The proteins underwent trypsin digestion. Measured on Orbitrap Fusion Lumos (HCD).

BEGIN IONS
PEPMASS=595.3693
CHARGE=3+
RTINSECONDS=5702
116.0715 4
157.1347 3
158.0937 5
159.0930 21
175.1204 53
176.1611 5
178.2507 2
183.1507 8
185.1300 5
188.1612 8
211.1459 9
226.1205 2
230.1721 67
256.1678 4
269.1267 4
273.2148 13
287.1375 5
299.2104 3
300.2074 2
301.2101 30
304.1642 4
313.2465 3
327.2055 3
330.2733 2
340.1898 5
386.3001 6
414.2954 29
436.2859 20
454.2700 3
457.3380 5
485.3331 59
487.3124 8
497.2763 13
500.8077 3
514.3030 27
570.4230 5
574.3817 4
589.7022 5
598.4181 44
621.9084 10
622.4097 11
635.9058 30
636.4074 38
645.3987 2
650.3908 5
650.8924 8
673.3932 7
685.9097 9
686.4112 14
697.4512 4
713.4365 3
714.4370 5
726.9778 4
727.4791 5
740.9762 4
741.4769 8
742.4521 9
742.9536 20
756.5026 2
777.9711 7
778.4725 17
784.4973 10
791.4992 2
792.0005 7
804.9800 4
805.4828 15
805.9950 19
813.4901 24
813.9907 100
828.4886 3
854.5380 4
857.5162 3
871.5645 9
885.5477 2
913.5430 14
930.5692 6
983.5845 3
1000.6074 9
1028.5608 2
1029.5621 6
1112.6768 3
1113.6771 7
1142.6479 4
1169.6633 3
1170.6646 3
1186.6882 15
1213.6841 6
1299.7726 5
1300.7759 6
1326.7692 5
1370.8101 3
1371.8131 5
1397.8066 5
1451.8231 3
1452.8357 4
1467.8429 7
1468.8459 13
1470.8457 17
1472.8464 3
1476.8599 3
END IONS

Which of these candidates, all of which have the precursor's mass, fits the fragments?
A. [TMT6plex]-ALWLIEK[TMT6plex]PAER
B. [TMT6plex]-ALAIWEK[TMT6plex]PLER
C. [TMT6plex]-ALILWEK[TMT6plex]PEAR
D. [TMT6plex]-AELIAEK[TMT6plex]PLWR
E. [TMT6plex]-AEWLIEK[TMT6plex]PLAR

B, that is, [TMT6plex]-ALAIWEK[TMT6plex]PLER.

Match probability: 99%
Ions assigned: int. LA-CO at 157.13, y1-NH3 at 158.09, imm(W) at 159.09, y1 at 175.12, int. PL-CO at 183.15, int. LA at 185.13, int. PL at 211.15, tag ion at 230.17, a1 at 273.21, y2-NH3 at 287.14, b1 at 301.21, y2 at 304.16, int. PLE at 340.19, a2 at 386.30, b2 at 414.30, y5^2 at 436.29, a3 at 457.34, b3 at 485.33, int. EK[TMT6plex] at 487.31, y4-NH3 at 497.28, y6^2 at 500.81, y4 at 514.30, a4 at 570.42, b4 at 598.42, b7^2 at 635.91, b7^2 M+1 at 636.41, y8^2 at 650.39, int. WEK[TMT6plex] at 673.39, y9^2 at 685.91, y9^2 M+1 at 686.41, int. EK[TMT6plex]PL at 697.45, b9^2 at 740.98, y10^2 at 742.45, a5 at 756.50, b5 at 784.50, y5-NH3 at 854.54, y5 at 871.56, a6 at 885.55, b6 at 913.54, y6-NH3 at 983.58, y6 at 1000.61, y7-NH3 at 1169.66, y7-NH3 M+1 at 1170.66, y7 at 1186.69, y8 at 1299.77, y8 M+1 at 1300.78, y9 at 1370.81, y9 M+1 at 1371.81